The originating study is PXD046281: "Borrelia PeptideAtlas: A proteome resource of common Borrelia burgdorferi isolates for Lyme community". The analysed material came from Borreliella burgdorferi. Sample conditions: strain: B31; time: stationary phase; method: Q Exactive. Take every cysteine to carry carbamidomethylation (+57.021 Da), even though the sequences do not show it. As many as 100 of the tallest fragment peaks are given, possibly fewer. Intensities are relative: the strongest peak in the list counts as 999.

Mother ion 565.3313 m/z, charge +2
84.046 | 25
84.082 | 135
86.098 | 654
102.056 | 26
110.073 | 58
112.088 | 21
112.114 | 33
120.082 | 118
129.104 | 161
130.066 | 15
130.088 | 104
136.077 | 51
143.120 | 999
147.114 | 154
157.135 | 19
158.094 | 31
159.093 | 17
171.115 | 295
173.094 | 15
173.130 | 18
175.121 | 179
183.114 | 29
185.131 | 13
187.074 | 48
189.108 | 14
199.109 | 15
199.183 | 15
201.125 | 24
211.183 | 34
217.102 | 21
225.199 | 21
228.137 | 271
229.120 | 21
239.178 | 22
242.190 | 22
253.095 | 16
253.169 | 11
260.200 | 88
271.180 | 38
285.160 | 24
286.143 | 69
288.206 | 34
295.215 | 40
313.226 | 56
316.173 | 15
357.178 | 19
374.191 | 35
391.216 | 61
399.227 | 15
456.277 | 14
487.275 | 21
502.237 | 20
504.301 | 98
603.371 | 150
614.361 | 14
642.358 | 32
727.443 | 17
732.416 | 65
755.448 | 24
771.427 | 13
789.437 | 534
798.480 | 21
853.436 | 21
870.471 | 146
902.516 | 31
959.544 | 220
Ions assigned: -
Peptide candidates: no confident match